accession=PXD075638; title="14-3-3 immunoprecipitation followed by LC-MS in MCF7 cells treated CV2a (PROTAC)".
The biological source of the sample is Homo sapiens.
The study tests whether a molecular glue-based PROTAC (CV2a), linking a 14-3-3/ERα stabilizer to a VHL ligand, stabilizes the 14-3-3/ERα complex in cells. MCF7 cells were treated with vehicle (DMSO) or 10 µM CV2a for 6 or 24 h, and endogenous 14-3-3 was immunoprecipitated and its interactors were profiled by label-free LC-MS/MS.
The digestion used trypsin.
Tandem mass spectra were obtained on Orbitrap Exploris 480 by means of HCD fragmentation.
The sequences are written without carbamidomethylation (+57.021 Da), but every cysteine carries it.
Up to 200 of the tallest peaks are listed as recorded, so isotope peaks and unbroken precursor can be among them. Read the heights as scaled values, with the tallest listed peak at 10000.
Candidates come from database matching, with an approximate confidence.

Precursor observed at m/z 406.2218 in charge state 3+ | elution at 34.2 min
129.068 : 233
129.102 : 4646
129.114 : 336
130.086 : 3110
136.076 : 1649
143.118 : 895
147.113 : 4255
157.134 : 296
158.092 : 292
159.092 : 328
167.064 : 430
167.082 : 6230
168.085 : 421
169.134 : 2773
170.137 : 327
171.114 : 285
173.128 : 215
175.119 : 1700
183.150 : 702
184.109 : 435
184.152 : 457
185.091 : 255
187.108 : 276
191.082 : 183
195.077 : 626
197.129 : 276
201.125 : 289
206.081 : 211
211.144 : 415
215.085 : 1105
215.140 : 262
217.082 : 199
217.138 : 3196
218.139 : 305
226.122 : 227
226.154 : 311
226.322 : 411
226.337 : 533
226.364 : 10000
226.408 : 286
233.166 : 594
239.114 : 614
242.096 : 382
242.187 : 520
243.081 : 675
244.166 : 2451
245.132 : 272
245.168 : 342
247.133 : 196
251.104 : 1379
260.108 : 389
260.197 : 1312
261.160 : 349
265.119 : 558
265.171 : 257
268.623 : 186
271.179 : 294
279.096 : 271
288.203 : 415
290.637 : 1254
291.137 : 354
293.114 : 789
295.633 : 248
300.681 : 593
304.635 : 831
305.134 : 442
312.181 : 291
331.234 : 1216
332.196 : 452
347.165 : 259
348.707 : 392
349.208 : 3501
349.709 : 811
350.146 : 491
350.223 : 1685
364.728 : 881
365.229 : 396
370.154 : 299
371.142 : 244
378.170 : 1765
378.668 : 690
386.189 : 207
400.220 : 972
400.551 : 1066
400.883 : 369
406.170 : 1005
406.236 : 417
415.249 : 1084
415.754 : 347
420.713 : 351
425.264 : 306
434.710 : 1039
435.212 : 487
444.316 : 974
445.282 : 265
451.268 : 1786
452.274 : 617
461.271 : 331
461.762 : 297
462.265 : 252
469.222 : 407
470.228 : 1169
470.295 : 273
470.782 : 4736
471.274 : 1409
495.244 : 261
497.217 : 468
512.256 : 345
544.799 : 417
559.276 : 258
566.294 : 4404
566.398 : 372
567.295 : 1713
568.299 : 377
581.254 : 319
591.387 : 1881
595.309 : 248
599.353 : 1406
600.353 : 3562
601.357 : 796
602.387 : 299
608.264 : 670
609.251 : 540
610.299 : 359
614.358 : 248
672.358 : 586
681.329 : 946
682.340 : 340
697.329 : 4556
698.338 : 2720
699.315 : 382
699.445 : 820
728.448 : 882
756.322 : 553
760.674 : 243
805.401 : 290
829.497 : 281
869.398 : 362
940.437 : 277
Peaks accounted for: y1 (147.113) | y2 (260.197) | y3 (331.234) | y4 (444.316) | y5 (591.387) | y6 (728.448) | y6 2+ (364.728) | y7 (829.497) | y7 2+ (415.249) | y9 2+ (544.799) | b2 (260.108) | y1-H2O (129.102) | y1-NH3 (130.086) | y2-H2O (242.187) | b2-H2O (242.096) | b2-NH3 (243.081) | b3-H2O (370.154) | b3-NH3 (371.142) | b5-H2O (608.264) | b5-NH3 (609.251) | b5-H2O 2+ (304.635) | b6-NH3 (756.322) | b6-H2O 2+ (378.170) | b7-NH3 (869.398) | b7-H2O 2+ (434.710) | b8-NH3 (940.437) | b8-H2O 2+ (470.228) | precursor-H2O 3+ (400.220) | precursor-NH3 3+ (400.551) | int. FLA (332.196) | int. FLAL (445.282) | b5-H2O 2+ M+1 (305.134) | y6 2+ M+1 (365.229) | b6-H2O 2+ M+1 (378.668) | precursor-NH3 3+ M+1 (400.883) | y7 2+ M+1 (415.754) | b7-H2O 2+ M+1 (435.212)
Best match: QMQTHFLALK
Match confidence: 99%
Bonds covered: 9 of 9
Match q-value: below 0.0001
From protein: Uveal autoantigen with coiled-coil domains and ankyrin repeats (UACA, Q9BZF9)
Position in protein: 515-524
Taxon: Homo sapiens